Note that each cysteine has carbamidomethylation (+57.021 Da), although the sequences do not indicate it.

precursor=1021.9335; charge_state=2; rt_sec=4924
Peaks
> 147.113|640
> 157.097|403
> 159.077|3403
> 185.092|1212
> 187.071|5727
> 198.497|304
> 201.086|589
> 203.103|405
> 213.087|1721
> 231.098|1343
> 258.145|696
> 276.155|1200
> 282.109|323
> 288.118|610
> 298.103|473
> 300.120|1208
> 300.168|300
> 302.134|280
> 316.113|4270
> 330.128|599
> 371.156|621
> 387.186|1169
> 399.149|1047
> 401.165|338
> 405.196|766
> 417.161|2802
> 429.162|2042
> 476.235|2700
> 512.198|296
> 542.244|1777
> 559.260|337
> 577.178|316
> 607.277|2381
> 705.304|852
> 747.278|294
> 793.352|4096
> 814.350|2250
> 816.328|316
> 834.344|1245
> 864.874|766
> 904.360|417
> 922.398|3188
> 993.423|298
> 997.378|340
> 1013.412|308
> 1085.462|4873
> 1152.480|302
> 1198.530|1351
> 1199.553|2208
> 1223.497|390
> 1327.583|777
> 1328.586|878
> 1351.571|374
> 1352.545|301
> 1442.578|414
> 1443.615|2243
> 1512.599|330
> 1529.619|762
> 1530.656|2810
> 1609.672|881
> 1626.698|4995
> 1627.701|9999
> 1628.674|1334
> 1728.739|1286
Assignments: y1 at 147.113, y2 at 276.155, y3 at 405.196, y4 at 476.235, y5 at 607.277, y6 at 793.352, y7 at 922.398, y8 at 1085.462, y9 at 1198.530, y10 at 1327.583, y13 at 1626.698, b2 at 187.071, b3 at 316.113, b4 at 417.161, y2-H2O at 258.145, y3-H2O at 387.186, y13-NH3 at 1609.672, b3-H2O at 298.103, b4-H2O at 399.149, a2 at 159.077, a3 at 288.118, parent-NH3++ at 1013.412, internal PS-CO at 157.097, internal PS at 185.092, internal AE at 201.086, internal ET-CO at 203.103, internal ET-H2O at 213.087, internal ET at 231.098, internal PSD-H2O at 282.109, internal PSD at 300.120, internal AET at 302.134, internal AEE at 330.128, internal TPSD at 401.165, internal PSDE at 429.162, internal PSDEL at 542.244, internal PSDELY at 705.304, y10 M+1 at 1328.586
Call: DAETPSDELYEWMAEEK (firm, 99%)
Modifications: none
Monoisotopic mass: 2041.8463 Da
Mass error: +3.0 ppm
Matched intensity: 67%
Bonds covered: 13 of 16
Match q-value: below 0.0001
Residues the ladder does not order: D1-A2, P5-D7

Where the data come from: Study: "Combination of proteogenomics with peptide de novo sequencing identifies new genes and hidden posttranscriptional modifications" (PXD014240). The sample was prepared from Sordaria macrospora. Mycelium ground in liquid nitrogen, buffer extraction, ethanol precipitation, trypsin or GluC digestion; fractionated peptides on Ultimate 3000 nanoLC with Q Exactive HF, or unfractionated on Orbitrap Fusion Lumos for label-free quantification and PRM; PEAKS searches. Experimental condition: strain: R19027 (wild type); genotype: wild type; genome: PRJNA391581; material: mycelium; time: 7 days; medium: BMM liquid medium; method: trypsin digestion, pH 8. Proteolysis was carried out with trypsin.